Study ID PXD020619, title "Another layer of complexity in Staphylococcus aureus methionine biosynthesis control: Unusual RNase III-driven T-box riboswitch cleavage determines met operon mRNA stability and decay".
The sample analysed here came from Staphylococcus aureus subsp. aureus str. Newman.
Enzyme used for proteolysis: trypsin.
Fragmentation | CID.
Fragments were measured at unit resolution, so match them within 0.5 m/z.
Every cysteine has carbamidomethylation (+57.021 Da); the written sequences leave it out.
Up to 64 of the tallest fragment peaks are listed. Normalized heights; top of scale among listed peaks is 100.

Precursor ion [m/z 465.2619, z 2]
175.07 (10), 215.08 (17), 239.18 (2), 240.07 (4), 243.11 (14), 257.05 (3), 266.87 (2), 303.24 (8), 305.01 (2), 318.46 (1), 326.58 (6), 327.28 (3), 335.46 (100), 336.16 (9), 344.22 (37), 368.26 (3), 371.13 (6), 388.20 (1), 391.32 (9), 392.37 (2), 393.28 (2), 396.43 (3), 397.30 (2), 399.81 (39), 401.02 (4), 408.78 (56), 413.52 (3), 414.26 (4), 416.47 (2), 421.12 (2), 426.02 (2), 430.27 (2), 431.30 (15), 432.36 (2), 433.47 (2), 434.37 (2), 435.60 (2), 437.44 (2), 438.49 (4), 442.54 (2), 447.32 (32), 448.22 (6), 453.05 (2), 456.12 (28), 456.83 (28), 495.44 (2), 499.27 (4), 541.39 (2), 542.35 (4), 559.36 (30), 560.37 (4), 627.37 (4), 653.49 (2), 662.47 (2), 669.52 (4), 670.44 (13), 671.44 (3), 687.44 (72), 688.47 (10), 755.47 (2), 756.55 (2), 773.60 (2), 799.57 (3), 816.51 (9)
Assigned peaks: [(175.07, "y1 +R"), (303.24, "y2 +K"), (431.30, "y3 +Q"), (559.36, "y4 +Q"), (687.44, "y5 +Q"), (344.22, "y5++"), (816.51, "y6 +E"), (408.78, "y6++"), (243.11, "b2 +IE"), (371.13, "b3 +Q"), (499.27, "b4 +Q"), (627.37, "b5 +Q"), (755.47, "b6 +K"), (414.26, "y3-NH3"), (542.35, "y4-NH3"), (670.44, "y5-NH3"), (215.08, "a2"), (456.12, "prec-H2O++"), (432.36, "y3 iso1"), (560.37, "y4 iso1"), (671.44, "y5-NH3 iso1"), (688.47, "y5 iso1")]
First choice: IEQQQKR (0.99)
PTMs: none | Intensity explained: 53% | Backbone bonds with an ion: 6 of 6 | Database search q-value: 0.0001 | Species: Staphylococcus aureus | Measured neutral mass: 928.509 Da